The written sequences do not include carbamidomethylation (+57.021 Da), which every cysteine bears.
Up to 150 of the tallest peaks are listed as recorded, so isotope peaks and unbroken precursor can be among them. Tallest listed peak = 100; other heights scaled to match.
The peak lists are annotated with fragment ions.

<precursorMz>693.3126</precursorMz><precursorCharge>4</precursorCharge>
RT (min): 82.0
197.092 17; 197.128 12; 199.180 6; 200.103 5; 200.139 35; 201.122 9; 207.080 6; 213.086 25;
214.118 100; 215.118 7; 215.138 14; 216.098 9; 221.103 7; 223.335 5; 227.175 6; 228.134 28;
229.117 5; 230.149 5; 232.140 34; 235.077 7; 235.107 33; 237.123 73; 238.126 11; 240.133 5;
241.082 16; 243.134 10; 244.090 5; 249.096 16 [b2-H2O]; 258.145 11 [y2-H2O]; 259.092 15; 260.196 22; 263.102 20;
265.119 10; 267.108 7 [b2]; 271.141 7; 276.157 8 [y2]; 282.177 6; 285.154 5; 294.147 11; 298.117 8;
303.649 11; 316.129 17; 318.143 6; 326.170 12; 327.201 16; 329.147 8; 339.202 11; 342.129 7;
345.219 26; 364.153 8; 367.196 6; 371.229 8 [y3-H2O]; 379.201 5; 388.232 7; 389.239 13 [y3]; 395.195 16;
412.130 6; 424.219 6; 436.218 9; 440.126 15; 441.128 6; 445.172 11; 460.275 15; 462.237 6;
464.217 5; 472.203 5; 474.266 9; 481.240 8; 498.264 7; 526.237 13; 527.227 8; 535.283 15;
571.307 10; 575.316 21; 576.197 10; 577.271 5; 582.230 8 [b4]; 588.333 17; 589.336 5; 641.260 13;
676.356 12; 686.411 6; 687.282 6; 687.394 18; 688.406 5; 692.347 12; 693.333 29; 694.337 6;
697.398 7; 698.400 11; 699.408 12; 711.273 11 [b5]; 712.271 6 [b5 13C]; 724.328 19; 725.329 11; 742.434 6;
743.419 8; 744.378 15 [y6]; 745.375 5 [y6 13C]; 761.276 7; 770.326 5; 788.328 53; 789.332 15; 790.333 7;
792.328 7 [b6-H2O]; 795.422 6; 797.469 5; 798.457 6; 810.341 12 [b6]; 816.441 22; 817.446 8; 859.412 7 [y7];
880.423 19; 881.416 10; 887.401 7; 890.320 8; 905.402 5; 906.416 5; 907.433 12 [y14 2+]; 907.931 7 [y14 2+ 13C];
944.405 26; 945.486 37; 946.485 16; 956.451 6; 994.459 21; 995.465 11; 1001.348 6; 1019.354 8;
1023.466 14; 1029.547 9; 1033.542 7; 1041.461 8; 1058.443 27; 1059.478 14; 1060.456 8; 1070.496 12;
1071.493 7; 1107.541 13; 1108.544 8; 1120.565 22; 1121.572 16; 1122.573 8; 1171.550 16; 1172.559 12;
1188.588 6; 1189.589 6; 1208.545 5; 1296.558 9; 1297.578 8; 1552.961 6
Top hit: EHPW(diox)EVM(ox)PDLYFYRDPEEIEK [40%]
Neutral mass: 2769.221 Da

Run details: The study covers Caenorhabditis elegans and Homo sapiens. Enzyme used for proteolysis: trypsin. Fragmentation was carried out by HCD, with Q Exactive HF as the instrument.